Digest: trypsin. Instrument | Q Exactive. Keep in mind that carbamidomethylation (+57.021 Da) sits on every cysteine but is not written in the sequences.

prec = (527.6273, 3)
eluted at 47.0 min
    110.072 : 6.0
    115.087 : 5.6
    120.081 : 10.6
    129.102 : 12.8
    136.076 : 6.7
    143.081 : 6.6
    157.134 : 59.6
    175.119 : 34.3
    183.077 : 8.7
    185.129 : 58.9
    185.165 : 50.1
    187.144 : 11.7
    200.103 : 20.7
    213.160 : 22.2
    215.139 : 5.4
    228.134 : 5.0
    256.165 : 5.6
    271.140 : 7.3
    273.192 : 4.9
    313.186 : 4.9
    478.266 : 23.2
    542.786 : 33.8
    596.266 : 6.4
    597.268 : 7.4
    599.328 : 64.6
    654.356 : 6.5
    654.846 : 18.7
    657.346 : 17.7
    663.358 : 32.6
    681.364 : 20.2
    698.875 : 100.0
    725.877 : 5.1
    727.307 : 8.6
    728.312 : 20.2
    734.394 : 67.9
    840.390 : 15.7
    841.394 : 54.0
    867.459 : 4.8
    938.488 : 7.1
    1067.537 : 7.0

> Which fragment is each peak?
y1 (175.119); y5 (657.346); y8 2+ (478.266); y9 2+ (542.786); y10 2+ (599.328); y11 2+ (663.358); y12 2+ (698.875); y13 2+ (734.394); b2 (185.129); b3 (256.165); y7-NH3 (867.459); y8-NH3 (938.488); y9-NH3 (1067.537); y11-H2O 2+ (654.356); y11-NH3 2+ (654.846); y13-NH3 2+ (725.877); a2 (157.134); internal-AA-CO (115.087); internal-AA (143.081); internal-AQ (200.103); internal-AAQ (271.140); internal-AQL (313.186)

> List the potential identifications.
1. LAAQLEAARPWAQR (0.99)

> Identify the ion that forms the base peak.
The peak at m/z 698.875 is the ion y12 2+, which here means the last 12 residues (AQLEAARPWAQR), charge 2+.